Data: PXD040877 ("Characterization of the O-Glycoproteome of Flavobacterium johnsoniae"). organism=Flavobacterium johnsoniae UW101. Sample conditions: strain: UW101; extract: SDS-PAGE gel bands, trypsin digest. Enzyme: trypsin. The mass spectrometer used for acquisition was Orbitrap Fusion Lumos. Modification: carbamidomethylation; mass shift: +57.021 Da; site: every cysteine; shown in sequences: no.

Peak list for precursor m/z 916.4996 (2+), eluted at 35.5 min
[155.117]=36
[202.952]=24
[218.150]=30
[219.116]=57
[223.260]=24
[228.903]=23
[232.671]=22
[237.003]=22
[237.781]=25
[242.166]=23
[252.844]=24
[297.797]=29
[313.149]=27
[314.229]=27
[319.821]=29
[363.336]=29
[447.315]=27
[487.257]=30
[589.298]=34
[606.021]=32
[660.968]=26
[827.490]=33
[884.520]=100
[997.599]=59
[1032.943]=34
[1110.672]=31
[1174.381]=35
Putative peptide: M[+15.9949]VPTNYLIGPDGKIVAK (0.90)
Modified residues: oxidation on M1
Calculated monoisotopic mass: 1830.9914 Da
Matched intensity: 42%
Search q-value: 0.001
Protein match: Alkyl hydroperoxide reductase/ Thiol specific antioxidant/ Mal allergen (Fjoh_2011, A5FIC8)
Residues: 344-360
Neutral mass: 1830.985 Da
Residues the ladder does not order: M1-Y6, P10-V15, A16-K17
Assigned peaks:
y2: 218.150
y8: 827.490
y9: 884.520
y10: 997.599
y11: 1110.672
a2: 219.116
PTN internal: 313.149
PTNYL internal: 589.298